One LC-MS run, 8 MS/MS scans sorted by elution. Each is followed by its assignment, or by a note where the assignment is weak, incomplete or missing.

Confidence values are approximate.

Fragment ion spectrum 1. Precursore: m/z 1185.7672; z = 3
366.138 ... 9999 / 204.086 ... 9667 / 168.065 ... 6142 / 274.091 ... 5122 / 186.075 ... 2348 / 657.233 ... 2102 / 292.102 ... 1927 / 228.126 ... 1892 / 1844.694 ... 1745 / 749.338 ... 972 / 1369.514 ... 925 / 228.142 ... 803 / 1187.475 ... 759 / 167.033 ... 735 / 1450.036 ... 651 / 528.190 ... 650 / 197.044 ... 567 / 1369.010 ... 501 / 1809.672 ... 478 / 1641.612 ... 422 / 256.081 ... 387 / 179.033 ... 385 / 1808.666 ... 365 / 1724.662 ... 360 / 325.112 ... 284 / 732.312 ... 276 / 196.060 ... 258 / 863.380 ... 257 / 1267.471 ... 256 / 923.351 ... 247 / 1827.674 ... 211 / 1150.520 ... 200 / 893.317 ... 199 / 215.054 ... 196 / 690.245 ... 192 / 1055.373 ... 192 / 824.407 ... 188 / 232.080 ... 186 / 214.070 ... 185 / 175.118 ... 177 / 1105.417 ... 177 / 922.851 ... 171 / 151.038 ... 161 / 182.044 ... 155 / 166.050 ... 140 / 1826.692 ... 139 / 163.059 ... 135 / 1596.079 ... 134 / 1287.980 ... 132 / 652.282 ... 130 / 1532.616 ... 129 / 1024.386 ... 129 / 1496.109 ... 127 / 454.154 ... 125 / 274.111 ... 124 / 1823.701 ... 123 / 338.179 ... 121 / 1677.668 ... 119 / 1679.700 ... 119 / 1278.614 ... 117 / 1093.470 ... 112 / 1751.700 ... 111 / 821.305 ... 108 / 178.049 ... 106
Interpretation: N[+1913.6770]C[+57.0215]C[+57.0215]NTENPPGC[+57.0215]YR 0.90
Modifications: an N-glycan of composition HexNAc4Hex5NeuAc1 on N1, carbamidomethylation on C2, carbamidomethylation on C3 and carbamidomethylation on C11; Matched intensity: 76%; Backbone bonds with an ion: 6 of 12
Assigned peaks: 168.065: HexNAc-2H2O; 175.118: y1+; 186.075: HexNAc-H2O; 204.086: HexNAc; 274.091: NeuAc-H2O; 292.102: NeuAc; 338.179: y2+; 366.138: HexHexNAc; 528.190: Hex2HexNAc; 652.282: y5+; 657.233: HexHexNAcNeuAc; 732.312: y6-NH3+; 749.338: y6+; 821.305: Y0++; 863.380: y7+; 922.851: Y1++; 923.351: Y1++ M+1; 1024.386: Y2++; 1093.470: y9+; 1105.417: Y3++; 1267.471: Y5++; 1641.612: Y0+; 1844.694: Y1+

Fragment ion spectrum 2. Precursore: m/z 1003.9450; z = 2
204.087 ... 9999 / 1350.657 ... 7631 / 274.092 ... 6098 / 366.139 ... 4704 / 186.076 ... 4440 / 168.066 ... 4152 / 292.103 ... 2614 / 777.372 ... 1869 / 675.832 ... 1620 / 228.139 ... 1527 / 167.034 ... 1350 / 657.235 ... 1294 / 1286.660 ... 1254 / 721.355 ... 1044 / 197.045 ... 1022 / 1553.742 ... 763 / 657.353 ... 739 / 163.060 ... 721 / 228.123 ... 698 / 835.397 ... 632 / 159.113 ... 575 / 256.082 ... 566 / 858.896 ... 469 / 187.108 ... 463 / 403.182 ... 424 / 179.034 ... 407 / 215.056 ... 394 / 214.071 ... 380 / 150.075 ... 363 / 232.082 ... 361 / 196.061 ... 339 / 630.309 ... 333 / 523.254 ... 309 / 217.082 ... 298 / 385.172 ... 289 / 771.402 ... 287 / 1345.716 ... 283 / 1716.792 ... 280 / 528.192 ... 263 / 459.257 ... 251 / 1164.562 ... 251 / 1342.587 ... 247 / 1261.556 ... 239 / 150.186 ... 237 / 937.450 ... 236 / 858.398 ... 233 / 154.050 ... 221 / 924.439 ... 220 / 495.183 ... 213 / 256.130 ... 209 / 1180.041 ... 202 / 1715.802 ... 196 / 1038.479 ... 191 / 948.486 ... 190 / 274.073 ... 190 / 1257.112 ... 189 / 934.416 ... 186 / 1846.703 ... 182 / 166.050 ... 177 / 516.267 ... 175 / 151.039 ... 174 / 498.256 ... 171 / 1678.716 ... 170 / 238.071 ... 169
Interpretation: SVSEINPTTQM[+15.9949]K, carrying O-linked sugar of composition HexNAc1Hex1NeuAc1 (+656.228 Da) at an undetermined site 0.90
Assigned peaks: 159.113: a2+; 168.066: HexNAc-2H2O; 186.076: HexNAc-H2O; 187.108: b2+; 204.087: HexNAc; 217.082: int(SE); 256.130: b3-H2O+; 274.092: NeuAc-H2O; 292.103: NeuAc; 366.139: HexHexNAc; 385.172: b4-H2O+; 403.182: b4+; 459.257: y4-CH4SO+; 498.256: b5-H2O+; 516.267: b5+; 523.254: y4+; 630.309: b6+; 657.235: HexHexNAcNeuAc; 657.353: y6-CH4SO+; 675.832: Y0++; 721.355: y6+; 771.402: y7-CH4SO+; 777.372: Y1++; 835.397: y7+; 948.486: y8+; 1164.562: y10+; 1350.657: Y0+; 1553.742: Y1+

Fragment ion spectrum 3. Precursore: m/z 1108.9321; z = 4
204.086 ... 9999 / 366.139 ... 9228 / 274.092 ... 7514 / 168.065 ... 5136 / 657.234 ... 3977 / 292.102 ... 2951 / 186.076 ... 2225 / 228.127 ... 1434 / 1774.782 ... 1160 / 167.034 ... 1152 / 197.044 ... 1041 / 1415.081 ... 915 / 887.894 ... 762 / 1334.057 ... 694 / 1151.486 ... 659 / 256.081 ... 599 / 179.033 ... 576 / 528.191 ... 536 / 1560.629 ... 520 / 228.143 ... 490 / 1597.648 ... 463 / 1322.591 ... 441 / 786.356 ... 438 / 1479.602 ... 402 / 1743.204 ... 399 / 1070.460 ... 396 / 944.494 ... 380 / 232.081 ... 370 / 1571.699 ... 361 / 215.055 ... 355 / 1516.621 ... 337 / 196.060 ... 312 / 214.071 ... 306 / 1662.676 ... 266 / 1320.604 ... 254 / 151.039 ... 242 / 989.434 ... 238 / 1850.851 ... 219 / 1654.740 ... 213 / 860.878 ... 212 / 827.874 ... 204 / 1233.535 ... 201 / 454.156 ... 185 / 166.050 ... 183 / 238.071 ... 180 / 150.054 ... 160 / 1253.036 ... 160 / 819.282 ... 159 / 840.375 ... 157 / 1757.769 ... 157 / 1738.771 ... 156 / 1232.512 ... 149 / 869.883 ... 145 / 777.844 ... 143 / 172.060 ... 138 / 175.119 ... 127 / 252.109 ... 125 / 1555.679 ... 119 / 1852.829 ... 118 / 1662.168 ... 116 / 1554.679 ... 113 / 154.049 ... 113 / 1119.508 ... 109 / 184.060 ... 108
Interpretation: N[+2861.0001]HSC[+57.0215]EPC[+57.0215]QTLAVR 0.90
Modifications: an N-glycan of composition HexNAc5Hex6NeuAc3 on N1, carbamidomethylation on C4 and carbamidomethylation on C7; Matched intensity: 76%; Backbone bonds with an ion: 3 of 12; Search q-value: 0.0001
Assigned peaks: 168.065: HexNAc-2H2O; 175.119: y1+; 186.076: HexNAc-H2O; 204.086: HexNAc; 252.109: b2+; 274.092: NeuAc-H2O; 292.102: NeuAc; 366.139: HexHexNAc; 528.191: Hex2HexNAc; 657.234: HexHexNAcNeuAc; 786.356: Y0++; 887.894: Y1++; 944.494: y8+; 989.434: Y2++; 1070.460: Y3++; 1151.486: Y4++; 1232.512: Y5++; 1320.604: y11+; 1571.699: Y0+; 1774.782: Y1+

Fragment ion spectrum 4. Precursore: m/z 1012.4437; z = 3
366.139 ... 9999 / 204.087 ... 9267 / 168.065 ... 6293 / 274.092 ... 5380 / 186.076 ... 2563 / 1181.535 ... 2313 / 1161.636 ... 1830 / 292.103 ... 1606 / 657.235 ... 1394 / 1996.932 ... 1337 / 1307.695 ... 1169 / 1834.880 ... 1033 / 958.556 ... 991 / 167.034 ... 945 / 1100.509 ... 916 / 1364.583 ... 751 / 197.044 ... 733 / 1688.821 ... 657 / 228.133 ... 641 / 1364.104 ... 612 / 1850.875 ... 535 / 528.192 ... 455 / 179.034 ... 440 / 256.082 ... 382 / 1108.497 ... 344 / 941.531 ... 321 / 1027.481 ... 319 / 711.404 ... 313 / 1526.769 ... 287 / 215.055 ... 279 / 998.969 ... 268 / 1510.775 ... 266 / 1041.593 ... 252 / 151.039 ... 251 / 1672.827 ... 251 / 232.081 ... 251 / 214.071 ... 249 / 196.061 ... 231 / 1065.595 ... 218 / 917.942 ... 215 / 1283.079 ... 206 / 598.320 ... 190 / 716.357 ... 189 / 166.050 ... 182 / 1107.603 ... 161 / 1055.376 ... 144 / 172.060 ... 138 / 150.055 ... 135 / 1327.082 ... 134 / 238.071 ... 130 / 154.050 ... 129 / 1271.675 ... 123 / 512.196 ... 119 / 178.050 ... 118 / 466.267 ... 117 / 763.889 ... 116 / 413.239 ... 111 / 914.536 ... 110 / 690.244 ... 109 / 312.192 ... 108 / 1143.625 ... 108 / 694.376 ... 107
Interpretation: TPLTANITK, glycosylated (about 2077 Da of glycan, composition uncertain) 0.90
Assigned peaks: 168.065: HexNAc-2H2O; 186.076: HexNAc-H2O; 204.087: HexNAc; 228.133: int(NI); 312.192: b3+; 366.139: HexHexNAc; 413.239: b4+; 466.267: b5-H2O+; 512.196: HexHexNAcFuc; 528.192: Hex2HexNAc; 598.320: b6+; 694.376: b7-NH3+; 711.404: b7+; 763.889: Y3++; 958.556: Y0+; 1161.636: Y1+; 1307.695: Y1+Fuc+; 1510.775: Y2+Fuc+; 1526.769: Y3+; 1688.821: Y4+; 1850.875: Y5+

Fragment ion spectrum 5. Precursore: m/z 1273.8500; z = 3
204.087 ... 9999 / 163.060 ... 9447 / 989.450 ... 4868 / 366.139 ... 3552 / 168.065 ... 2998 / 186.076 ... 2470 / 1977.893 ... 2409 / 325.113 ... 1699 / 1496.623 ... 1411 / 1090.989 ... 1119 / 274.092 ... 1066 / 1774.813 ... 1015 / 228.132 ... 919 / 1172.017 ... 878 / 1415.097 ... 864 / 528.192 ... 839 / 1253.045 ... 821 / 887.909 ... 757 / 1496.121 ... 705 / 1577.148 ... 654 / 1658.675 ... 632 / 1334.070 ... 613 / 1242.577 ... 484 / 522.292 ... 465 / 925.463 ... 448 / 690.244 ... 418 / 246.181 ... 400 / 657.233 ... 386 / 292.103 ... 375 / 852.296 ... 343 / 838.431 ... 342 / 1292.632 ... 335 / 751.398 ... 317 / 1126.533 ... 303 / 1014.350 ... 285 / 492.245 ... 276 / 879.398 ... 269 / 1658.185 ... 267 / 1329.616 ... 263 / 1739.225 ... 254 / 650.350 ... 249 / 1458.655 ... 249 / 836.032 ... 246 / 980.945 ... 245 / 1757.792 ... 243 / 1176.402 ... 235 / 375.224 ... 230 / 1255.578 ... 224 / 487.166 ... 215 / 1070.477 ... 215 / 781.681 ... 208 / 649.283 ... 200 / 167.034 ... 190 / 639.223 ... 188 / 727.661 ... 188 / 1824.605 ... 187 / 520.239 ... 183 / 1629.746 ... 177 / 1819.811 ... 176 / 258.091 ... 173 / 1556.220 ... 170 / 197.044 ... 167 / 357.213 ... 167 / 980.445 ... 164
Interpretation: FSDGLESN[+2042.7196]SSTQFEVK picked at isotope +2 0.90
Modifications: an N-glycan of composition HexNAc4Hex4NeuAc2 on N8; Matched intensity: 63%; Backbone bonds with an ion: 9 of 15; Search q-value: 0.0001
Assigned peaks: 168.065: HexNAc-2H2O; 186.076: HexNAc-H2O; 204.087: HexNAc; 246.181: y2+; 274.092: NeuAc-H2O; 292.103: NeuAc; 357.213: y3-H2O+; 366.139: HexHexNAc; 375.224: y3+; 492.245: a5+; 520.239: b5+; 522.292: y4+; 528.192: Hex2HexNAc; 649.283: b6+; 650.350: y5+; 657.233: HexHexNAcNeuAc; 727.661: Y2+++; 751.398: y6+; 781.681: Y3+++; 838.431: y7+; 887.909: Y0++; 925.463: y8+; 989.450: Y1++; 1090.989: Y2++; 1126.533: y10+; 1172.017: Y3++; 1253.045: Y4++; 1255.578: y11+; 1334.070: Y5++; 1774.813: Y0+; 1977.893: Y1+

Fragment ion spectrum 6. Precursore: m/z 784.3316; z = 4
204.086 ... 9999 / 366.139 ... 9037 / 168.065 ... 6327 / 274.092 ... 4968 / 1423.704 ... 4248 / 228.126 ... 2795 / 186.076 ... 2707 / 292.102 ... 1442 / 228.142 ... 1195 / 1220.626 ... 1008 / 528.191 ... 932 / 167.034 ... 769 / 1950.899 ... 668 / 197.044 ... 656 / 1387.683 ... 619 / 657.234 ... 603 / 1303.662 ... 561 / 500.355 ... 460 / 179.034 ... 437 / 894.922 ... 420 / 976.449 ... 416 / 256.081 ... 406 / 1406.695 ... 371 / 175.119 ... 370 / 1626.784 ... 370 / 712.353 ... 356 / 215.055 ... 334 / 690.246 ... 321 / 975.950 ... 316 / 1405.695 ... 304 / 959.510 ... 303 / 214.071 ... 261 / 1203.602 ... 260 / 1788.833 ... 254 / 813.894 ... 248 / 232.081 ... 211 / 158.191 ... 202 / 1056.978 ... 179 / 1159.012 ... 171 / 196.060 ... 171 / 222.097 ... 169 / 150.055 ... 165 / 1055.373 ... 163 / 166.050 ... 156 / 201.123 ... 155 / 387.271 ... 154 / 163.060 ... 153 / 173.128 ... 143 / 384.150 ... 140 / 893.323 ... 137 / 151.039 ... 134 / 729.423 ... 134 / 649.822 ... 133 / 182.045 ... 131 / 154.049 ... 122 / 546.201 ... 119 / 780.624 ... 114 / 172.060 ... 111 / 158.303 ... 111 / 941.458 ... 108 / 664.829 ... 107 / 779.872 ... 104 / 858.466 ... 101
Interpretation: NFTENDLLVR with an N-glycan of about 1914 Da, composition not settled 0.90
Assigned peaks: 168.065: HexNAc-2H2O; 175.119: y1+; 186.076: HexNAc-H2O; 204.086: HexNAc; 274.092: NeuAc-H2O; 292.102: NeuAc; 366.139: HexHexNAc; 387.271: y3+; 500.355: y4+; 528.191: Hex2HexNAc; 657.234: HexHexNAcNeuAc; 712.353: Y1++; 729.423: y6+; 813.894: Y2++; 858.466: y7+; 894.922: Y3++; 959.510: y8+; 975.950: Y4++; 976.449: Y4++ M+1; 1056.978: Y5++; 1220.626: Y0+; 1423.704: Y1+; 1626.784: Y2+; 1788.833: Y3+; 1950.899: Y4+

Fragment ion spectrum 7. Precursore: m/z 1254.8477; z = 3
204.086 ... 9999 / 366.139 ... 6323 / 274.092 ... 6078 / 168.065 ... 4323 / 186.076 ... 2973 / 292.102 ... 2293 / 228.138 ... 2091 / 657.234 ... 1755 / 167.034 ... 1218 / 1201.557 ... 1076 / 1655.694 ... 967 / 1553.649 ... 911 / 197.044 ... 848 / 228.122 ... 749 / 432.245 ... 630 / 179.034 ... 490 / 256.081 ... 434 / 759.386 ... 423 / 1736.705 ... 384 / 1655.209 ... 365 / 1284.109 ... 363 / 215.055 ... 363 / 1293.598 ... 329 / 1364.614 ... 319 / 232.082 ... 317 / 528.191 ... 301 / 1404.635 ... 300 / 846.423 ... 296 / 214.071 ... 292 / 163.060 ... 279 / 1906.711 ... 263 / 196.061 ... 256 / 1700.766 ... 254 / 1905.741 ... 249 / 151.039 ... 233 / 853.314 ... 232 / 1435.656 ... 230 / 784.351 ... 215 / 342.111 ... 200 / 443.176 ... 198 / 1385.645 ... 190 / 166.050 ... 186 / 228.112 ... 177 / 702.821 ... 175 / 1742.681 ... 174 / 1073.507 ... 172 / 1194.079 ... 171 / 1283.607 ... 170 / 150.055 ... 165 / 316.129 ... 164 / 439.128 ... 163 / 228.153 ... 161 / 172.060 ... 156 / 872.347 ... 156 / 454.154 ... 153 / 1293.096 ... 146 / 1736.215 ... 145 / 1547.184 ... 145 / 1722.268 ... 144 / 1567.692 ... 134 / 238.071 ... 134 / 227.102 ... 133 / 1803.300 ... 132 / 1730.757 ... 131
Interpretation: no reliable match

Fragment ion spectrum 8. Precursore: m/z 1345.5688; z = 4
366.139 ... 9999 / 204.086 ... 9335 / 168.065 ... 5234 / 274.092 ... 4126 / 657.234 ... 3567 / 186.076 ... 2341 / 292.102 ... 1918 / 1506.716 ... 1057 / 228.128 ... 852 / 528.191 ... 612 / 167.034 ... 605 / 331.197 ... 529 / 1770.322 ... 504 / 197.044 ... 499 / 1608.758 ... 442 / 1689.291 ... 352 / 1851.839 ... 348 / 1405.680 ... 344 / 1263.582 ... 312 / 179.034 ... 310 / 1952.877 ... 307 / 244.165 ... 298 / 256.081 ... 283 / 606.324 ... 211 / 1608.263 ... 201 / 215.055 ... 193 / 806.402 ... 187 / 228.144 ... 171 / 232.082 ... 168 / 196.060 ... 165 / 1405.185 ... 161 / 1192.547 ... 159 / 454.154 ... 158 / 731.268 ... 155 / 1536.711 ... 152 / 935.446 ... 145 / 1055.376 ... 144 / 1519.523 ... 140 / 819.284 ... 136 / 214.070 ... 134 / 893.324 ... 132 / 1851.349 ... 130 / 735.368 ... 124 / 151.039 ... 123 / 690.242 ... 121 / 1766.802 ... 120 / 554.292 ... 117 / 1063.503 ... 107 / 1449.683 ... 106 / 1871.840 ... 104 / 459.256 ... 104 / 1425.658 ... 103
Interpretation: LPTQN[+2569.9046]ITFQTESSVAEQEAEFQSPK 0.90
Modifications: an N-glycan of composition HexNAc5Hex6NeuAc2 on N5; Matched intensity: 90%; Backbone bonds with an ion: 14 of 24; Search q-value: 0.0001
Assigned peaks: 168.065: HexNAc-2H2O; 186.076: HexNAc-H2O; 204.086: HexNAc; 244.165: y2+; 274.092: NeuAc-H2O; 292.102: NeuAc; 331.197: y3+; 366.139: HexHexNAc; 459.256: y4+; 528.191: Hex2HexNAc; 554.292: b5+; 606.324: y5+; 657.234: HexHexNAcNeuAc; 735.368: y6+; 806.402: y7+; 935.446: y8+; 1063.503: y9+; 1192.547: y10+; 1263.582: y11+; 1405.185: Y0++; 1405.680: Y0++ M+1; 1449.683: y13+; 1506.716: Y1++; 1536.711: y14+; 1608.263: Y2++; 1608.758: Y2++ M+1; 1689.291: Y3++; 1766.802: y16+; 1770.322: Y4++; 1851.349: Y5++; 1851.839: Y5++ M+1

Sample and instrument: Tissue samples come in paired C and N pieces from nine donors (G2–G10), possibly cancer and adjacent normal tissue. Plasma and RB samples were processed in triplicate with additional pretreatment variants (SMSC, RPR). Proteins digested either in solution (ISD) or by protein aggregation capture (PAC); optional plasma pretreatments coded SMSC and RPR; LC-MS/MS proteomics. Conditions of this sample: material: serum. The digesting enzyme was trypsin. How were the ions fragmented? By HCD.